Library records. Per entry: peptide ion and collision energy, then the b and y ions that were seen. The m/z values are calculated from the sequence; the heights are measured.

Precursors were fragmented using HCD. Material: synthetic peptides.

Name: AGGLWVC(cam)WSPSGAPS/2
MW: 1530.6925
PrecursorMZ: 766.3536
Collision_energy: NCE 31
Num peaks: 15
186.0873 2 b3+
203.1026 100 y2+
274.1397 2 y3+
299.1714 4 b4+
331.1612 1 y4+
485.2507 7 b5+
515.2460 11 y6+
584.3191 8 b6+
602.2780 5 y7+
744.3497 3 b7+
788.3574 1 y8+
930.4291 3 b8+
948.3880 1 y9+
1017.4611 4 b9+
1258.5674 1 b12+

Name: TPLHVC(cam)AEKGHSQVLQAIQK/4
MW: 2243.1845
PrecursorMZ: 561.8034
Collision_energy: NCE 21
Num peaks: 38
147.1128 17 y1+
199.1077 22 b2+
275.1714 11 y2+
294.1792 8 y5++
312.1918 9 b3+
350.7213 18 y6++
354.6785 5 b6++
388.2554 5 y3+
400.2554 5 y7++
439.8838 4 b12+++
449.2507 6 b4+
454.7184 4 b8++
459.2926 16 y4+
464.2847 5 y8++
482.5700 68 b13+++
507.8008 15 y9++
515.5928 100 b14+++
547.2766 12 b10++
553.2875 82 b15+++
587.3511 52 y5+
595.9737 22 b16+++
599.3210 21 y16+++
604.8409 5 y11++
615.8060 31 b11++
619.6527 36 b17+++
645.0073 58 y17+++
659.3221 6 b12++
682.7020 68 y18+++
700.0336 8 b19+++
700.4352 41 y6+
715.0529 42 y19+++
723.3513 13 b13++
768.9283 4 y14++
772.8856 17 b14++
799.5036 23 y7+
829.4276 5 b15++
848.9436 5 y15++
928.9754 11 b17++

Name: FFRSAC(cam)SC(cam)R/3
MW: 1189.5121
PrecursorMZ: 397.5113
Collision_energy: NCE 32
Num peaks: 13
175.1190 20 y1+
226.1263 1 b3++
269.6423 1 b4++
291.6098 2 y4++
335.1496 8 y2+
422.1816 24 y3+
448.6949 25 y7++
451.2452 3 b3+
522.2291 100 y8++
582.2123 16 y4+
609.3143 6 b5+
653.2494 5 y5+
740.2814 15 y6+

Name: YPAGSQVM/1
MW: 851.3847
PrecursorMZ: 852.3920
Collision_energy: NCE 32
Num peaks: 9
150.0583 22 y1+
261.1234 87 b2+
332.1605 59 b3+
377.1853 17 y3+
389.1819 45 b4+
476.2140 36 b5+
604.2725 100 b6+
689.3287 85 y7+
703.3409 61 b7+

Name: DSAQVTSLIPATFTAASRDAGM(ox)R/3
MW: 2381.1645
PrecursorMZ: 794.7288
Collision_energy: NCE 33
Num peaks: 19
175.1190 7 y1+
203.0663 15 b2+
274.1034 16 b3+
402.1619 43 b4+
450.2129 16 y4+
501.2303 16 b5+
602.2780 5 b6+
734.3541 59 y14++
790.8961 31 y15++
847.4382 19 y16++
879.4102 2 y8+
890.9542 41 y17++
909.4733 94 b18++
941.4780 100 y18++
991.0122 38 y19++
1055.0415 5 y20++
1331.6842 3 b13+
1432.7318 4 b14+
1467.7009 2 y14+

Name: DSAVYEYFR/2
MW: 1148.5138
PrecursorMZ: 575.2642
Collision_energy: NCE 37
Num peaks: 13
175.1190 23 y1+
203.0663 18 b2+
274.1034 31 b3+
322.1874 8 y2+
373.1718 3 b4+
389.1819 1 y5++
485.2507 33 y3+
536.2351 1 b5+
614.2933 27 y4+
777.3566 100 y5+
876.4250 29 y6+
947.4622 13 y7+
1034.4941 1 y8+

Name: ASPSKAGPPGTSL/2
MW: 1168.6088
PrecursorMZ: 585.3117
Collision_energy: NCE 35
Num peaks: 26
132.1019 35 y1+
159.0764 44 b2+
219.1339 100 y2+
256.1292 8 b3+
320.1816 9 y3+
343.1612 6 b4+
348.6874 3 b8++
397.2138 15 b9++
471.2562 6 b5+
474.2558 33 y5+
476.2484 2 b11++
506.2771 77 y11++
542.2933 8 b6+
549.7931 3 y12++
571.3086 97 y6+
599.3148 12 b7+
628.3301 27 y7+
696.3675 13 b8+
699.3672 7 y8+
793.4203 37 b9+
827.4622 26 y9+
850.4418 4 b10+
914.4942 52 y10+
951.4894 4 b11+
1011.5469 48 y11+
1038.5215 2 b12+

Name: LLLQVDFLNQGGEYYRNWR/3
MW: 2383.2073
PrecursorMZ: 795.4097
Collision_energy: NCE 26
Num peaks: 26
175.1190 1 y1+
227.1754 60 b2+
340.2595 12 b3+
361.1983 1 y2+
468.3181 10 b4+
475.2412 1 y3+
479.2381 1 y6++
543.7594 1 y7++
567.3865 6 b5+
572.2701 1 y8++
600.7809 4 y9++
664.8102 4 y10++
682.4134 2 b6+
721.8316 19 y11++
778.3737 18 y12++
829.4818 1 b7+
851.9079 33 y13++
909.4213 88 y14++
942.5659 1 b8+
957.4689 1 y6+
958.9556 100 y15++
1022.9849 64 y16++
1079.5269 62 y17++
1136.0688 5 y18++
1184.6674 1 b10+
1200.5544 1 y9+

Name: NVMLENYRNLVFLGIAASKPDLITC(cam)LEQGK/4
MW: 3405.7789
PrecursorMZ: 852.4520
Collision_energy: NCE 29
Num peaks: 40
147.1128 4 y1+
204.1343 8 y2+
214.1186 42 b2+
332.1928 9 y3+
345.1591 22 b3+
418.2025 6 y7++
458.2432 7 b4+
461.2354 8 y4+
567.7717 15 b9++
574.3195 8 y5+
624.3137 47 b10++
637.3265 5 y11++
673.8479 28 b11++
701.3740 11 y12++
734.3502 9 y6+
744.8900 8 y13++
747.3821 21 b12++
780.4085 24 y14++
796.4383 5 y22+++
803.9241 6 b13++
815.9271 39 y15++
820.4420 4 b22+++
832.4349 12 b14++
835.3978 24 y7+
872.4691 26 y16++
900.9799 100 y17++
924.4955 7 b16++
948.4819 8 y8+
957.5219 21 y18++
983.8549 8 y26+++
1021.5496 14 y27+++
1031.0560 29 y19++
1061.5659 8 y9+
1065.2297 49 y28+++
1134.5360 11 b9+
1173.6173 7 b21++
1247.6201 8 b10+
1273.6456 35 y11+
1346.6885 16 b11+
1493.7570 8 b12+